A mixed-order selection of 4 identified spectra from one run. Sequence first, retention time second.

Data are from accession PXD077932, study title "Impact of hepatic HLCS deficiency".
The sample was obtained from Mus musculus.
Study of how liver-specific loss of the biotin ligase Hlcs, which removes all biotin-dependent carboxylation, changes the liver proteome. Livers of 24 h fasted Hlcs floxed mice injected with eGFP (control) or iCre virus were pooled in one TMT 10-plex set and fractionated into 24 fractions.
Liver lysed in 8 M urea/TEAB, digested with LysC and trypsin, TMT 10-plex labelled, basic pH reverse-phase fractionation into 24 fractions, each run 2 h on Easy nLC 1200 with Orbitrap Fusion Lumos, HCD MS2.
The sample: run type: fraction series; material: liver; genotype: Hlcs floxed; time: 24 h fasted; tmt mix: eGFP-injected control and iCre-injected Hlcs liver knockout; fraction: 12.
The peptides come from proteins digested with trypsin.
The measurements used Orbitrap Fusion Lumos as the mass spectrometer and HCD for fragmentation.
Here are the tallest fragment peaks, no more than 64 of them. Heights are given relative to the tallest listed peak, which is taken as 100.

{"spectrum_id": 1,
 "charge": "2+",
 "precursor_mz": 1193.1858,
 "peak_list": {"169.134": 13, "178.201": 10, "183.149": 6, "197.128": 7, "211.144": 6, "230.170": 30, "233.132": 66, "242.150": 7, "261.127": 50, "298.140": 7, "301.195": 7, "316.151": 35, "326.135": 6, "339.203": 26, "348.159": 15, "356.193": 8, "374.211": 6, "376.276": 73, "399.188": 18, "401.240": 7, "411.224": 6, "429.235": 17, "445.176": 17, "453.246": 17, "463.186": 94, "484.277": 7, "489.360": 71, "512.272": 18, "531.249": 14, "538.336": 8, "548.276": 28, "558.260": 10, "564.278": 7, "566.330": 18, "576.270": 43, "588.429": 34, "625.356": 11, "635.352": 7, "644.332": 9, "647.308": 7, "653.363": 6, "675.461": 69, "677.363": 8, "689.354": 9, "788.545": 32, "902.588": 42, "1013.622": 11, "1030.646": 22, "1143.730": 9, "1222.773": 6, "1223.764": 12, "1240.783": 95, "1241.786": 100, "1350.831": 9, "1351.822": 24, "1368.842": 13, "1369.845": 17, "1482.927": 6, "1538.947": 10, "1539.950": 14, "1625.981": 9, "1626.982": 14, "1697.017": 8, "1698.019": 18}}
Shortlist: {"M[+15.9949]ISDLIASGIQPLQNLSVLK[+229.1629]": 0.99}
Identified fragments: [(183.149, "internal-PL-28"), (197.128, "b2-64"), (211.144, "internal-PL"), (230.170, "intact tag"), (233.132, "a2"), (242.150, "internal-IQ"), (261.127, "b2"), (298.140, "internal-ISD-18"), (316.151, "internal-ISD"), (339.203, "internal-IQP"), (348.159, "b3"), (356.193, "internal-LQN"), (376.276, "y1"), (399.188, "b4-64"), (429.235, "internal-ISDL"), (445.176, "b4-18"), (453.246, "internal-PLQN"), (463.186, "b4"), (489.360, "y2"), (512.272, "b5-64"), (548.276, "a5"), (558.260, "b5-18"), (566.330, "internal-PLQNL"), (576.270, "b5"), (588.429, "y3"), (625.356, "b6-64"), (653.363, "internal-PLQNLS"), (675.461, "y4"), (689.354, "b6"), (788.545, "y5"), (902.588, "y6"), (1013.622, "y7-17"), (1030.646, "y7"), (1143.730, "y8"), (1222.773, "y9-18"), (1223.764, "y9-17"), (1240.783, "y9"), (1241.786, "y9 isotope"), (1350.831, "y10-18"), (1351.822, "y10-17"), (1368.842, "y10"), (1369.845, "y10 isotope"), (1538.947, "y12"), (1539.950, "y12 isotope"), (1625.981, "y13"), (1626.982, "y13 isotope"), (1697.017, "y14")]
Eluted at 75.4 min

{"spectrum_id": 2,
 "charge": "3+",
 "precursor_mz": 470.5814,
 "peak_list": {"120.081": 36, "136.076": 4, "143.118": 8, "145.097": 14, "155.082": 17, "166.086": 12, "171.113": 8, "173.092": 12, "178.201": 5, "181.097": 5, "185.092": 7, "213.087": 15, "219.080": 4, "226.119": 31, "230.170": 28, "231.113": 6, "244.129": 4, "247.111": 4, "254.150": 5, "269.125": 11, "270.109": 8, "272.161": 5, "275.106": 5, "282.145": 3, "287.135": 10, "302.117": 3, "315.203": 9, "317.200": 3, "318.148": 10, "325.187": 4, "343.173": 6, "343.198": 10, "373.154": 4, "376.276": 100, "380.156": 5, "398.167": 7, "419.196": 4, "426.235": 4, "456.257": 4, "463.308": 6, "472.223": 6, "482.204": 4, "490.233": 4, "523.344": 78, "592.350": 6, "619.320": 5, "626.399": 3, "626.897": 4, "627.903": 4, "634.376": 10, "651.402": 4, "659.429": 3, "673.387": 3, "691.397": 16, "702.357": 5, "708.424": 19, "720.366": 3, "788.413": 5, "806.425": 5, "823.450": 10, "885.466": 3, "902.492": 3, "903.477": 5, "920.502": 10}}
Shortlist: {"ATAVM[+15.9949]PDGQFK[+229.1629]": 0.99}
Identified fragments: [(120.081, "immonium F"), (143.118, "internal-AV-28"), (145.097, "a2"), (155.082, "b2-18"), (171.113, "internal-AV"), (173.092, "b2"), (185.092, "internal-PD-28"), (213.087, "internal-PD"), (226.119, "b3-18"), (230.170, "intact tag"), (244.129, "b3"), (247.111, "internal-VM[+15.9949]"), (254.150, "internal-TAV-18"), (270.109, "internal-PDG"), (272.161, "internal-TAV"), (315.203, "a4"), (318.148, "internal-AVM[+15.9949]"), (325.187, "b4-18"), (343.198, "b4"), (376.276, "y1"), (398.167, "internal-PDGQ"), (419.196, "internal-TAVM[+15.9949]"), (426.235, "b5-64"), (472.223, "b5-18"), (490.233, "b5"), (523.344, "y2"), (619.320, "y9^2+"), (634.376, "y3-17"), (651.402, "y3"), (691.397, "y4-17"), (708.424, "y4"), (806.425, "y5-17"), (823.450, "y5"), (902.492, "y6-18"), (903.477, "y6-17"), (920.502, "y6")]
Eluted at 34.9 min

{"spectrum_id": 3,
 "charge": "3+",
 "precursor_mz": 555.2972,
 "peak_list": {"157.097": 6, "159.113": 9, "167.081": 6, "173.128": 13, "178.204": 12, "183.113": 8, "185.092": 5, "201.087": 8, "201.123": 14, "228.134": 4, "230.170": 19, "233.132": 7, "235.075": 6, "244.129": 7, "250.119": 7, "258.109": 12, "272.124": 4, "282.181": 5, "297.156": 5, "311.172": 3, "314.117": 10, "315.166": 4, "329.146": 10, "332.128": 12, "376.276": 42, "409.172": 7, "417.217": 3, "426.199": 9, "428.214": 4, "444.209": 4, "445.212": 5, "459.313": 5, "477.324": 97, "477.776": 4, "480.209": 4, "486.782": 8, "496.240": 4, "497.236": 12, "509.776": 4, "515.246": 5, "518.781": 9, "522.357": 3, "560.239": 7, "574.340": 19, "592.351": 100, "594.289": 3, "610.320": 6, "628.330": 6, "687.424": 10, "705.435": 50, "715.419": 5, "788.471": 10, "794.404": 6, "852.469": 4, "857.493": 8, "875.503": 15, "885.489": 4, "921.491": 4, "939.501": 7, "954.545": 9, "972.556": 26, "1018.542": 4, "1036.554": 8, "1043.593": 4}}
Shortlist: {"ISVGAEAPSM[+15.9949]IDTK[+229.1629]": 0.99}
Identified fragments: [(157.097, "internal-VG"), (167.081, "internal-PS-18"), (173.128, "a2"), (183.113, "b2-18"), (185.092, "internal-PS"), (201.087, "internal-AE"), (201.123, "b2"), (228.134, "internal-VGA"), (230.170, "intact tag"), (235.075, "internal-SM[+15.9949]"), (244.129, "internal-SVG"), (258.109, "internal-GAE"), (272.124, "internal-AEA"), (282.181, "b3-18"), (314.117, "internal-PSM[+15.9949]-18"), (315.166, "internal-SVGA"), (329.146, "internal-GAEA"), (332.128, "internal-PSM[+15.9949]"), (376.276, "y1"), (445.212, "internal-PSM[+15.9949]I"), (459.313, "y2-18"), (477.324, "y2"), (486.782, "y7-64^2+"), (509.776, "y7-18^2+"), (518.781, "y7^2+"), (560.239, "internal-PSM[+15.9949]ID"), (574.340, "y3-18"), (592.351, "y3"), (610.320, "b7-18"), (628.330, "b7"), (687.424, "y4-18"), (705.435, "y4"), (788.471, "y5-64"), (794.404, "b9-18"), (852.469, "y5"), (875.503, "y6-64"), (921.491, "y6-18"), (939.501, "y6"), (972.556, "y7-64"), (1018.542, "y7-18"), (1036.554, "y7"), (1043.593, "y8-64")]
Eluted at 43.2 min

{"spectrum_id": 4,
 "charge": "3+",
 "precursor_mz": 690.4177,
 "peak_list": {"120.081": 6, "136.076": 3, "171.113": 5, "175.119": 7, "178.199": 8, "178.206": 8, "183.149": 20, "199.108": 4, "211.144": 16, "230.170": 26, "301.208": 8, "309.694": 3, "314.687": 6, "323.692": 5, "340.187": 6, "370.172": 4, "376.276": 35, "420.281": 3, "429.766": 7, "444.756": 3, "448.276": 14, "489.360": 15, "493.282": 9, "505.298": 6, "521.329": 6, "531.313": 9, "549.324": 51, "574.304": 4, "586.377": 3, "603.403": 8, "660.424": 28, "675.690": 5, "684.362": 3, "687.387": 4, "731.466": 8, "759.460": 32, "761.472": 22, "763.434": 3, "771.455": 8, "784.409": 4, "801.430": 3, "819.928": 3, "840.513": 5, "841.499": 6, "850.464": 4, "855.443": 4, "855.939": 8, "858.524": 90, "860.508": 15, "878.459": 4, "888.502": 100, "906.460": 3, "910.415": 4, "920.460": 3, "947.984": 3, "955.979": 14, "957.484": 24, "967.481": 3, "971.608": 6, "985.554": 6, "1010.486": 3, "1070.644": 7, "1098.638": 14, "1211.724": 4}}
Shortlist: {"[+229.1629]-AFTPLEPLLPTGNLK[+229.1629]": 0.99}
Identified fragments: [(120.081, "immonium F"), (171.113, "internal-TP-28"), (183.149, "internal-PL-28"), (199.108, "internal-TP"), (211.144, "internal-PL"), (230.170, "intact tag"), (301.208, "b1"), (340.187, "internal-PLE"), (370.172, "internal-PTGN"), (376.276, "y1"), (420.281, "a2"), (429.766, "y6^2+"), (448.276, "b2"), (489.360, "y2"), (521.329, "a3"), (531.313, "b3-18"), (549.324, "b3"), (586.377, "y3-17"), (603.403, "y3"), (660.424, "y4"), (731.466, "a5"), (759.460, "b5"), (761.472, "y5"), (840.513, "y6-18"), (841.499, "y6-17"), (858.524, "y6"), (860.508, "a6"), (888.502, "b6"), (971.608, "y7"), (985.554, "b7"), (1070.644, "a8"), (1098.638, "b8"), (1211.724, "b9")]
Eluted at 71.1 min